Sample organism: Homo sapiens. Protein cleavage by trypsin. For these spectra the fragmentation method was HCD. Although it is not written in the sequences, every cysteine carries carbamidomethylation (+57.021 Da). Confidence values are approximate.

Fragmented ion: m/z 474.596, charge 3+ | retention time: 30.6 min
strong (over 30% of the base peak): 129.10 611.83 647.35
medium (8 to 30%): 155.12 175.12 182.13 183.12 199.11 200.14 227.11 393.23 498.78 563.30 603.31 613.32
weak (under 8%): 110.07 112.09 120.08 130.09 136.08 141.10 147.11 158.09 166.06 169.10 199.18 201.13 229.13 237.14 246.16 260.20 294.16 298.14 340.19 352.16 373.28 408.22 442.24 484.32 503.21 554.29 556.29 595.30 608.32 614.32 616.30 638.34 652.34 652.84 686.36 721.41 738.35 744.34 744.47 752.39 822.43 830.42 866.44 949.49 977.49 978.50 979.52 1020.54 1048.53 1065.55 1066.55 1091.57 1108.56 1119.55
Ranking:
* KAPEINRGYFAR: confident
Modified residues: none | Theoretical neutral mass: 1420.7575 Da | Share of listed intensity explained: 63% | Cleavages seen: 10 of 11 | Source protein: Leucine carboxyl methyltransferase 1 (LCMT1, Q9UIC8) | Protein positions: 62-73 | Residues whose order the peaks leave open: N6-R7
Peak identities: 112.09 -> imm R-NH3, 120.08 -> imm F, 136.08 -> imm Y, 141.10 -> internal AP-CO, 158.09 -> y1-NH3, 169.10 -> internal AP, 175.12 -> y1, 182.13 -> b2-H2O, 183.12 -> b2-NH3, 199.11 -> internal PE-CO, 200.14 -> b2, 227.11 -> internal PE, 229.13 -> y2-NH3, 246.16 -> y2, 298.14 -> internal APE, 340.19 -> internal PEI, 393.23 -> y3, 408.22 -> y10³⁺, 442.24 -> y7²⁺, 498.78 -> y8²⁺, 554.29 -> y9-H2O²⁺, 556.29 -> y4, 563.30 -> y9²⁺, 603.31 -> y10-NH3²⁺, 611.83 -> y10²⁺, 613.32 -> y5, 638.34 -> y11-H2O²⁺, 647.35 -> y11²⁺, 752.39 -> y6-NH3, 866.44 -> y7-NH3, 979.52 -> y8-NH3, 1108.56 -> y9-NH3